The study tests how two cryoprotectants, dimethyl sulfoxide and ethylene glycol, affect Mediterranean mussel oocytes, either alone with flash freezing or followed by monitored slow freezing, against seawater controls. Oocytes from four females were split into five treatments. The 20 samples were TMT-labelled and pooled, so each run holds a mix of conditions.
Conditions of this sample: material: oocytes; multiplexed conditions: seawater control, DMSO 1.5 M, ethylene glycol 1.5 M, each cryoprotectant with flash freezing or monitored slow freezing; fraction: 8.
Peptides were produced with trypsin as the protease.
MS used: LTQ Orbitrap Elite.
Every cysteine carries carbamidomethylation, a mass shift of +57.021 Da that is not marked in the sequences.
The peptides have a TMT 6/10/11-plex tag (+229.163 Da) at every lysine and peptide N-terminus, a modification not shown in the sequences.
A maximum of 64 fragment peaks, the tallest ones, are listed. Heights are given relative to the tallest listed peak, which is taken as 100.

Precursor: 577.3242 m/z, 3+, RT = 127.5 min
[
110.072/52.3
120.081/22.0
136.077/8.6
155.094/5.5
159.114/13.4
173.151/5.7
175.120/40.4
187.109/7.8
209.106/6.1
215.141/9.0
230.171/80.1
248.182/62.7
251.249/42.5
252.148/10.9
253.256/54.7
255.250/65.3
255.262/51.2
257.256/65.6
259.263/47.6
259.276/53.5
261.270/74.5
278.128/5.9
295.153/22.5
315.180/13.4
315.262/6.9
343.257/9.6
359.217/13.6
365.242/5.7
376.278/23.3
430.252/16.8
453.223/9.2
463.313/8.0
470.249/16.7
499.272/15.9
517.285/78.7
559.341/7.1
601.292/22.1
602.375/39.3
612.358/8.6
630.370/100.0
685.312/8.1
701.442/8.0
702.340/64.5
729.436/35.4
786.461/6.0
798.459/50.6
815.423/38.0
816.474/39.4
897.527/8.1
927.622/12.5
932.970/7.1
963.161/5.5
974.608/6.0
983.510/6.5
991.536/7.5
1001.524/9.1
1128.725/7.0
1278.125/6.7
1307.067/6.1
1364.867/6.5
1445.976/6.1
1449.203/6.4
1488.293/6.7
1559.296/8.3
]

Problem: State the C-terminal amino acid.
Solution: Arginine (R).

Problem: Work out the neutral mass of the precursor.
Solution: Mass (neutral) 1728.951 Da, computed as (m/z − 1.00728) × 3.

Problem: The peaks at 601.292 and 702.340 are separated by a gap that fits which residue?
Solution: They sit 101.048 apart, and that matches threonine (T) (residue mass 101.048).

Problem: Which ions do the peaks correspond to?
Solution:
175.12: y1 +R
470.25: y4 +SAH
601.29: y5 +M
702.34: y6 +T
815.42: y7 +I
1001.52: y9 +SV
359.22: b1 +E
430.25: b2 +A
517.29: b3 +S
630.37: b4 +L
729.44: b5 +V
816.47: b6 +S
295.15: y2-NH3
453.22: y4-NH3
685.31: y6-NH3
983.51: y9-H2O
499.27: b3-H2O
612.36: b4-H2O
798.46: b6-H2O
897.53: b7-H2O
602.38: a4
701.44: a5
159.11: int(VS-CO)
187.11: int(VS)
209.11: int(AH)
215.14: int(IT)
110.07: Imm-H
230.17: intact tag

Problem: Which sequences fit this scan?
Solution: EASLVSVITMSAHR
Probability: 99%

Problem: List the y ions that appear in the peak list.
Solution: y1, y4, y5, y6, y7 and y9.

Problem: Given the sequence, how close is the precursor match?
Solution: Using the theoretical m/z of 577.3205, one obtains an error of +6.5 ppm.